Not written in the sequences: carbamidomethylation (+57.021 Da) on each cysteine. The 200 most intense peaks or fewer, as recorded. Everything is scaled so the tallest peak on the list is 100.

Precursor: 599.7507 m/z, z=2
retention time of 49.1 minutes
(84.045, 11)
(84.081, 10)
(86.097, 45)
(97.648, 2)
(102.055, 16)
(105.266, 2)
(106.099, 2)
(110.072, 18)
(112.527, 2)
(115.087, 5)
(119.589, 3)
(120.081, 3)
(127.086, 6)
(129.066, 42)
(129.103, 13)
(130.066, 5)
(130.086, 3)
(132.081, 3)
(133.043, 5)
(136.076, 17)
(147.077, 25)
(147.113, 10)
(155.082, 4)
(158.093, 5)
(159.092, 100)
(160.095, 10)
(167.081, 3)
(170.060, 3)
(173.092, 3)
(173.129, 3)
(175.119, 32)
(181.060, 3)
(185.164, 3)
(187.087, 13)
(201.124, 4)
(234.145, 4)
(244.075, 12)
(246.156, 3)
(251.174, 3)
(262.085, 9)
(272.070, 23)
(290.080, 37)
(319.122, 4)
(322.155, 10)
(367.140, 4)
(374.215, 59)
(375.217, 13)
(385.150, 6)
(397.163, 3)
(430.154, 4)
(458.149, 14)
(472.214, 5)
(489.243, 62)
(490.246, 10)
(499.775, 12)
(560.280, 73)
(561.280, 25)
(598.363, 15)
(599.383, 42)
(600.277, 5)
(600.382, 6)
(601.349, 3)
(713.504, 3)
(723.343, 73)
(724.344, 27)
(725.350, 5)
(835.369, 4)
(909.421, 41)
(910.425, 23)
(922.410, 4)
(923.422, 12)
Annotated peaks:
| m/z | ion |
|---|---|
| 84.045 | immonium E-H2O |
| 102.055 | a1 |
| 129.066 | int GA |
| 133.043 | immonium C(cam) |
| 136.076 | immonium Y |
| 158.093 | y1-NH3 |
| 159.092 | immonium W |
| 160.095 | immonium W M+1 |
| 175.119 | y1 |
| 246.156 | y2 |
| 262.085 | a2 |
| 272.070 | b2-H2O |
| 290.080 | b2 |
| 374.215 | y4 |
| 375.217 | y4 M+1 |
| 458.149 | b3-H2O |
| 472.214 | y5-NH3 |
| 489.243 | y5 |
| 490.246 | y5 M+1 |
| 560.280 | y6 |
| 561.280 | y6 M+1 |
| 723.343 | y7 |
| 724.344 | y7 M+1 |
| 725.350 | y7 M+2 |
| 909.421 | y8 |
| 910.425 | y8 M+1 |
Top hit: ECWYAN[+0.9840]GAAR (secure)
Mods: deamidation on N6; Molecular formula: C51H71N15O17S; Monoisotopic mass: 1197.4873 Da; Error: -0.4 ppm; Matched intensity: 68%; Measured neutral mass: 1197.487 Da

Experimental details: Origin (species): Homo sapiens. Experimental condition: material: cells; genotype: EGFR Y998A; treatment: EGF; extract: EGFR immunoprecipitate; method: AP-MS, Q Exactive. Protease for the digest: trypsin. Peptides were fragmented with HCD.